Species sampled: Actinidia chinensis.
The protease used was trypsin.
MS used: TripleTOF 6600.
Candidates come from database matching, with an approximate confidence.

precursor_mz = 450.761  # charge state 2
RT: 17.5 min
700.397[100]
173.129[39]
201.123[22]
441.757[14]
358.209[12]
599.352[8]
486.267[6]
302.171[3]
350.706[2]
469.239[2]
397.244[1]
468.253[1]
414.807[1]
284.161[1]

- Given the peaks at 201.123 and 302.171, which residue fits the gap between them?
  Observed 101.048, residue mass 101.048, matched to threonine (T).

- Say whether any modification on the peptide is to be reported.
  No, none.

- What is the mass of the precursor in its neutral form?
  In daltons, 899.507, from (m/z − 1.00728) × 2.

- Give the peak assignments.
  358.209 = y4, 486.267 = y5, 599.352 = y6, 700.397 = y7, 350.706 = y7^2, 201.123 = b2, 302.171 = b3, 469.239 = y5-NH3, 284.161 = b3-H2O, 397.244 = b4-H2O, 173.129 = a2, 441.757 = p-H2O^2

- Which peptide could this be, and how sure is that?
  {"TVTIQPGGK": "secure"}

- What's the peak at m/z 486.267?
  Ion y5 is the peak at m/z 486.267: the last 5 residues (QPGGK), charge 1+.